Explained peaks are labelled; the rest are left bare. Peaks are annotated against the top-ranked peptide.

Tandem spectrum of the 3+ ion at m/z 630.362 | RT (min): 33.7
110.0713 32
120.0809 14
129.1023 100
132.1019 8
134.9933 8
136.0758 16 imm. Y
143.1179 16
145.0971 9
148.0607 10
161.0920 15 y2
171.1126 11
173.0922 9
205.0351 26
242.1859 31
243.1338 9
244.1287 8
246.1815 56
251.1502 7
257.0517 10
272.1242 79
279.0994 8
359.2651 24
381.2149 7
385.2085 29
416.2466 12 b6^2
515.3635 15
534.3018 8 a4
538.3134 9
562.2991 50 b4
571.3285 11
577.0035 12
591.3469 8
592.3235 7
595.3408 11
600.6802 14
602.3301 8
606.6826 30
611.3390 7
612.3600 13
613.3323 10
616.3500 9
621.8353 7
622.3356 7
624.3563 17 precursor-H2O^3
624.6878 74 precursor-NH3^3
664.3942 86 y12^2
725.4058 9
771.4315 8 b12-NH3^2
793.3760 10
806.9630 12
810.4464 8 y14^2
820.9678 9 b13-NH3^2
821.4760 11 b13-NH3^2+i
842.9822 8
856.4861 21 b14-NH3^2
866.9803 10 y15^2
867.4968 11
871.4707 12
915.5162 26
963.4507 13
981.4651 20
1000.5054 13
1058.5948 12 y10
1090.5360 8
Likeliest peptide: RIYELRNKERISVAAA (good)
Calculated mass: 1888.0643 Da; Bond coverage: 5 of 15; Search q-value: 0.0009; Source protein: Proteasome subunit beta type-5 (PSMB5, P28074)

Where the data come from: Organisms in this study: Escherichia coli and Homo sapiens. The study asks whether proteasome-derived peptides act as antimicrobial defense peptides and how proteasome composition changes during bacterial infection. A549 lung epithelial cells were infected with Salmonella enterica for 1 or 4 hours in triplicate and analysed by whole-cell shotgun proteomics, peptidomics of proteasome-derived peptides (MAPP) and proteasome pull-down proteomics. Recorded for this sample: strain: A549; material: cells. No digest: the peptides were measured without adding a protease. The mass spectrometer used was Orbitrap Exploris 480, with HCD as the fragmentation method.